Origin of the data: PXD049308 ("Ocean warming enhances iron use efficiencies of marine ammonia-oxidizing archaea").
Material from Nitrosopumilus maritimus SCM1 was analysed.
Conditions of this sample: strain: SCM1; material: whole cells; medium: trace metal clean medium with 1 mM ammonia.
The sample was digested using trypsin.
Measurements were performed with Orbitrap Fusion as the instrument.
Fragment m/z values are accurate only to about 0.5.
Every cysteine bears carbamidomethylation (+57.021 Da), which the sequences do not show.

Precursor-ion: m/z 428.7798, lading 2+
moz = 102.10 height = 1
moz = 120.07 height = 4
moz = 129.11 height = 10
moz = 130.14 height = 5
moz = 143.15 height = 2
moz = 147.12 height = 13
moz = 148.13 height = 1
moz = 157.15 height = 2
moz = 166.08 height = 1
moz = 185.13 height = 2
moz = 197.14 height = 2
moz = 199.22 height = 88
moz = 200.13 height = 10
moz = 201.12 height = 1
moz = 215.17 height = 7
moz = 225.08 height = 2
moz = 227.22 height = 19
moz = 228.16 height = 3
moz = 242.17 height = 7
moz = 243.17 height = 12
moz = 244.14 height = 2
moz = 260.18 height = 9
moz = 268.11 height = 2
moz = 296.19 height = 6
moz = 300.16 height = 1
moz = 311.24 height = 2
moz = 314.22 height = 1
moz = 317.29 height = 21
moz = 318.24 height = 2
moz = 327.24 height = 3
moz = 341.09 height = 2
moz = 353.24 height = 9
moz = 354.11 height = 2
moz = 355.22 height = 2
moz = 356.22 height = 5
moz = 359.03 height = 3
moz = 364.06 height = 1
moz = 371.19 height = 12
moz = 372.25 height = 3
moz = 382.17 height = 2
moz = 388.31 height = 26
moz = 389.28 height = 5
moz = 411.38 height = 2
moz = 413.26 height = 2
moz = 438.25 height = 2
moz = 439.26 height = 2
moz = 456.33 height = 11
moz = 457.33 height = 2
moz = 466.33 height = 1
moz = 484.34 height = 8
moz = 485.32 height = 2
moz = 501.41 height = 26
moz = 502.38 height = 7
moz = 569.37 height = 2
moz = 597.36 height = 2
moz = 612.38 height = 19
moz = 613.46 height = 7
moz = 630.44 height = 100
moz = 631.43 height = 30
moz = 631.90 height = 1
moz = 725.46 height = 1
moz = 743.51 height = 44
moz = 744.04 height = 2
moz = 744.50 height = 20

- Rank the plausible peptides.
  LLELAGLK 90%; or LLEIGLAK 5%
The evidence is split between these peptides.

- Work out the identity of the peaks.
  147.12: y1
260.18: y2
317.29: y3
388.31: y4
501.41: y5
630.44: y6
743.51: y7
227.22: b2
356.22: b3
597.36: b6
129.11: y1-H2O
243.17: y2-NH3
371.19: y4-NH3
484.34: y5-NH3
612.38: y6-H2O
199.22: a2
389.28: y4 13C
485.32: y5-NH3 13C
502.38: y5 13C
631.43: y6 13C

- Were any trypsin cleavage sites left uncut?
  None present.

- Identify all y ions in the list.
  y1, y2, y3, y4, y5, y6 and y7.

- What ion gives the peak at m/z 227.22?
  m/z 227.22 is labelled b2, which refers to the first 2 residues (LL), charge 1+.

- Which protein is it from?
  Small ribosomal subunit protein uS5 (Nmar_0399, A9A596), residues 200 to 207.